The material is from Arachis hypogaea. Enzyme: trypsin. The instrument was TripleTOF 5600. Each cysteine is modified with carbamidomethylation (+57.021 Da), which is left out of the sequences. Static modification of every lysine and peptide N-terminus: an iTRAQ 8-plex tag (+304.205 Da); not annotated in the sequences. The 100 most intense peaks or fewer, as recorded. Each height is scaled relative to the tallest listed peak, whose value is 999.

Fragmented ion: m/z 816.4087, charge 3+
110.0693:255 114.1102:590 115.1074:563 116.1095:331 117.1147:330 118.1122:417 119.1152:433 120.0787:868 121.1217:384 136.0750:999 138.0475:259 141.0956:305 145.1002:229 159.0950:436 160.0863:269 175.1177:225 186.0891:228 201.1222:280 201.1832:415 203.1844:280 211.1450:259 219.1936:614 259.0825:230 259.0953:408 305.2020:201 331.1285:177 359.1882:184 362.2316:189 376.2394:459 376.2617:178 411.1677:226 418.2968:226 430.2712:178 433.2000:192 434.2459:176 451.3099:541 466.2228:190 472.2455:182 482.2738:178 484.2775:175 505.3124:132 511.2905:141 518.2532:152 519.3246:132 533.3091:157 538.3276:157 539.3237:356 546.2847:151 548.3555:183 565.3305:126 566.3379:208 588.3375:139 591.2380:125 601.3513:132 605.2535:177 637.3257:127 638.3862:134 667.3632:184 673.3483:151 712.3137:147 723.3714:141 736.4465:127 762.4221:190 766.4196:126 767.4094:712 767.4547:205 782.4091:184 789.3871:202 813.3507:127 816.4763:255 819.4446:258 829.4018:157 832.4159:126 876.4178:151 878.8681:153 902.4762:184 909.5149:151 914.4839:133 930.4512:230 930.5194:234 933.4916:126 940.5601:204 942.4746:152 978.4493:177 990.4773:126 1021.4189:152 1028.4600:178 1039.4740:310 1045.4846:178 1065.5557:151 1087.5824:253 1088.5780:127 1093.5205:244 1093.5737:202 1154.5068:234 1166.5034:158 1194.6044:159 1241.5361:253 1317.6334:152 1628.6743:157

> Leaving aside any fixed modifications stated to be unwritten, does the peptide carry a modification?
Negative.

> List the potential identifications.
AYLDYYLSDYSGWLEER (high)

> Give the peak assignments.
114.1102 reporter
115.1074 reporter
116.1095 reporter
117.1147 reporter
118.1122 reporter
119.1152 reporter
121.1217 reporter
136.0750 immonium Y
175.1177 y_1
433.2000 y_3
546.2847 y_4
767.4094 b_4
789.3871 y_6
876.4178 y_7
1039.4740 y_8
1154.5068 y_9
1241.5361 y_10

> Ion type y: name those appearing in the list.
y1, y3, y4, y6, y7, y8, y9 and y10.

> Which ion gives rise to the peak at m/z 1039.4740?
The peak at m/z 1039.4740 is y_8: the last 8 residues (YSGWLEER), charge 1+.